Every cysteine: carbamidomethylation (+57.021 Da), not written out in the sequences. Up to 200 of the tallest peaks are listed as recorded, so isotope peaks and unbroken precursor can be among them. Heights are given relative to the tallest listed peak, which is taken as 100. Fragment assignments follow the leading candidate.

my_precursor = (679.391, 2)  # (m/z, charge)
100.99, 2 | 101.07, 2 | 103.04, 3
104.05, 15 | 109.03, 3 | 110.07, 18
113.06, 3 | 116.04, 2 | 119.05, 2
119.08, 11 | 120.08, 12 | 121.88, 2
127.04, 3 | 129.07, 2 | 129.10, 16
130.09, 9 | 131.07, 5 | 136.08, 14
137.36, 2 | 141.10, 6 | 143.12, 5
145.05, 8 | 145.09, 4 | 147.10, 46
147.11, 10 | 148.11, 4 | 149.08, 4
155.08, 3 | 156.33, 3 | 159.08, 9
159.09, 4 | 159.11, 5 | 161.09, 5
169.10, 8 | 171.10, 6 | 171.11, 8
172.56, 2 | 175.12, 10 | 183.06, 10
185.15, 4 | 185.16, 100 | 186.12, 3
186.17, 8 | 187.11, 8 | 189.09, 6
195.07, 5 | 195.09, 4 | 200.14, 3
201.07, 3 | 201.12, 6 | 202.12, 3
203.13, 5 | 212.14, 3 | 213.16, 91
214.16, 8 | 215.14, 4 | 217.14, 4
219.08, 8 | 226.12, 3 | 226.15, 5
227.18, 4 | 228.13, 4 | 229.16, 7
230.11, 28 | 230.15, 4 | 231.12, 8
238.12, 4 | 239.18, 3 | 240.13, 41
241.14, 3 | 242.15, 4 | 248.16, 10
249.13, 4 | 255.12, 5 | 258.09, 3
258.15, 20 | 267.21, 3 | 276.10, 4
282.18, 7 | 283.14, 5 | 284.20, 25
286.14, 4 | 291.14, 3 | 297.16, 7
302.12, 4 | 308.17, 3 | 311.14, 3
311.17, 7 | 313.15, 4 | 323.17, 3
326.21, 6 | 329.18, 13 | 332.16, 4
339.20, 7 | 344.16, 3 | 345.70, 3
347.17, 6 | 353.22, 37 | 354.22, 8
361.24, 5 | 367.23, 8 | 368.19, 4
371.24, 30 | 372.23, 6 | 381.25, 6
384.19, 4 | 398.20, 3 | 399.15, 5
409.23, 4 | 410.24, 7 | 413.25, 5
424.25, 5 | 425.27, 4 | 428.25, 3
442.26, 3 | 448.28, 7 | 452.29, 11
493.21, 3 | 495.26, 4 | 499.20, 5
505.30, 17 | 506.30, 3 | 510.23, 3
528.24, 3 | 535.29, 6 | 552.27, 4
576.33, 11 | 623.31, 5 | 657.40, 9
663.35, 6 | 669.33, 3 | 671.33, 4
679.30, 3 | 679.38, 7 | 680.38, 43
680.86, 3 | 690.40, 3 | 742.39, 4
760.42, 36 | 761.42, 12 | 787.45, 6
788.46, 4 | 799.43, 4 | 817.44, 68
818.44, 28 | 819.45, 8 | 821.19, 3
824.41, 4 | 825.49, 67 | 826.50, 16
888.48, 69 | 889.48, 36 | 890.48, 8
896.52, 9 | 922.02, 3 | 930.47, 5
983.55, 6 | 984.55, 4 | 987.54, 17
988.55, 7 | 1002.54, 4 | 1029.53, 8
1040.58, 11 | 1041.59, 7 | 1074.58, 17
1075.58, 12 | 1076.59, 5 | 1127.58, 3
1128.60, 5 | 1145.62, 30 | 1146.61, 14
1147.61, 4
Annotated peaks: y1 (147.11), y2 (248.16), y3 (361.24), y4 (448.28), y5 (505.30), y6 (576.33), y8 (760.42), y9 (817.44), y9 2+ (409.23), y10 (888.48), y11 (987.54), y12 (1074.58), y13 (1145.62), b2 (213.16), b3 (284.20), y1-H2O (129.10), y1-NH3 (130.09), y2-H2O (230.15), y9-H2O (799.43), b4-H2O (353.22), b5-H2O (452.29), a2 (185.16), int. AG-CO (101.07), int. AG (129.07), int. VA-CO (143.12), int. GP (155.08), int. AS (159.08), int. SV-CO (159.11), int. SV-H2O (169.10), int. VA (171.11), int. SV (187.11), int. SI (201.12), int. IT (215.14), int. AGP (226.12), int. VAG (228.13), int. VAS-H2O (240.13), int. VAS (258.15), int. AGPS (313.15), int. ASVA (329.18), a2 13C (186.17), b2 13C (214.16), int. VAS-H2O 13C (241.14), b4-H2O 13C (354.22), y5 13C (506.30), y8 13C (761.42), y9 13C (818.44), y9 13C2 (819.45), y10 13C (889.48), y10 13C2 (890.48), y11 13C (988.55), y12 13C (1075.58), y12 13C2 (1076.59)
ID: LVASVAGPSAGSITK, probability 99%
Formula: C59H104N16O20
Theoretical neutral mass: 1356.7613 Da
Explained intensity: 52%
Bonds covered: 12 of 14
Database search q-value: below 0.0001
Protein: Uncharacterized protein (CHLRE_17g723200v5, A0A2K3CQF5)
Location: 85-99
Taxon: Chlamydomonas reinhardtii
Residues whose order the peaks leave open: L1-V2, P8-S9
Probably mixed in: TSMGSAPAGAAAVIR (2+, m/z 680.36): y1 (175.12), b2 (189.09), y7 (657.40), y9 (825.49), y10 (896.52), y12 (1040.58)

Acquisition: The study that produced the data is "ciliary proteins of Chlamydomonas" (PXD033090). Origin (species): Chlamydomonas reinhardtii. The digesting enzyme was trypsin. Setup: Q Exactive HF, HCD.